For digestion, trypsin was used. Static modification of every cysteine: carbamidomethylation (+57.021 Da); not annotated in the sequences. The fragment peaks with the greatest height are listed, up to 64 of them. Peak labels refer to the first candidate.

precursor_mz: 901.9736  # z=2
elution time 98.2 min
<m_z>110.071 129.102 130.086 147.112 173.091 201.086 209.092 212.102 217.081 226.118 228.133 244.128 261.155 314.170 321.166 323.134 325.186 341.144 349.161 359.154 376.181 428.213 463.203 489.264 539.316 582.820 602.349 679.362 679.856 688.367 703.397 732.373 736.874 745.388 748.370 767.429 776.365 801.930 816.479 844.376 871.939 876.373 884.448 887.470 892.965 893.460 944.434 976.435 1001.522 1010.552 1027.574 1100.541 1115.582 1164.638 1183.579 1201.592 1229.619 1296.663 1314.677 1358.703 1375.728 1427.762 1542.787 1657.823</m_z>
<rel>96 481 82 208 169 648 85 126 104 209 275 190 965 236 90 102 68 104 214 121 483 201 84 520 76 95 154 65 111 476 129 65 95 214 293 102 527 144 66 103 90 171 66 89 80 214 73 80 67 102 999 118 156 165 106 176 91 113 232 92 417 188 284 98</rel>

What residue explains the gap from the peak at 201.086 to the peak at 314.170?
Here the gap is 113.084, a match for leucine or isoleucine (L/I) with its residue mass of 113.084.

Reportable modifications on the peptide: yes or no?
No modification to report.

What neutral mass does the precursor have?
A neutral mass of 1801.933 Da follows from (m/z − 1.00728) × 2.

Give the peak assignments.
147.112 y1; 261.155 y2; 376.181 y3; 489.264 y4; 602.349 y5; 703.397 y6; 816.479 y7; 1027.574 y9; 1164.638 y10; 582.820 y10^2+; 1375.728 y12; 688.367 y12^2+; 745.388 y13^2+; 801.930 y14^2+; 201.086 b2; 314.170 b3; 428.213 b4; 776.365 b7; 1100.541 b10; 1201.592 b11; 1314.677 b12; 1427.762 b13; 1542.787 b14; 129.102 y1-H2O; 130.086 y1-NH3; 244.128 y2-NH3; 359.154 y3-NH3; 1010.552 y9-NH3; 1358.703 y12-NH3; 679.362 y12-H2O^2+; 679.856 y12-NH3^2+; 736.874 y13-NH3^2+; 1183.579 b11-H2O; 1296.663 b12-H2O; 173.091 a2; 748.370 a7; 892.965 parent-H2O^2+; 893.460 parent-NH3^2+; 212.102 NP internal; 228.133 IN internal; 325.186 INP internal; 349.161 PNH internal; 463.203 NPNH internal; 539.316 PNLTI internal; 110.071 imm. H

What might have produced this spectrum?
AEINPNHPNLTILDNK (very strong, 99%)

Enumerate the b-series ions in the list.
b2, b3, b4, b7, b10, b11, b12, b13 and b14.

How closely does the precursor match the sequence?
Calculation gives m/z 901.9734, hence an error of +0.2 ppm.